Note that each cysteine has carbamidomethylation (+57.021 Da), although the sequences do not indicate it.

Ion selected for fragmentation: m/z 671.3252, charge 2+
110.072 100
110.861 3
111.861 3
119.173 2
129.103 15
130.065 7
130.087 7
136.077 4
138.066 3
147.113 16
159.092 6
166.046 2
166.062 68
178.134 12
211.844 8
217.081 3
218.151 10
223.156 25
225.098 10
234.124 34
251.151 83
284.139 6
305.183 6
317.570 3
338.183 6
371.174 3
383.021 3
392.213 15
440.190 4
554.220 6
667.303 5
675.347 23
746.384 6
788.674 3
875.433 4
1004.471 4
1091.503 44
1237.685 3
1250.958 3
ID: IHSEEAPWSSAK
P(correct): 0.99
Next best: none in contention
Modifications: none; Formula: C59H88N16O20; Theoretical neutral mass: 1340.6361 Da; Intensity explained: 70%; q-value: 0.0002; Species: Cupriavidus necator; Measured neutral mass: 1340.636 Da; Order not fixed by the main ion series: I1-H2, P7-W8
Fragment matches: 147.113 -> y1 | 218.151 -> y2 | 305.183 -> y3 | 392.213 -> y4 | 675.347 -> y6 | 746.384 -> y7 | 875.433 -> y8 | 1004.471 -> y9 | 1091.503 -> y10 | 251.151 -> b2 | 338.183 -> b3 | 667.303 -> b6 | 129.103 -> y1-H2O | 130.087 -> y1-NH3 | 223.156 -> a2 | 217.081 -> int SE | 225.098 -> int HS | 284.139 -> int PW | 371.174 -> int PWS | 110.072 -> immonium H | 159.092 -> immonium W

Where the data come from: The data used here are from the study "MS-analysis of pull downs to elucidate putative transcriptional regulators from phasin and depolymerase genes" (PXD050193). Sample: Cupriavidus necator H16. Sample details: strain: Re2058/pCB113 (derived from H16); material: promoter pull-down eluate from crude protein extract; medium: mineral salts medium with canola oil and urea; treatment: promoter DNA pull-down. Protease used: trypsin. MS used: Q Exactive HF. Fragments with a clear isotope pattern were recalculated as singly charged ions.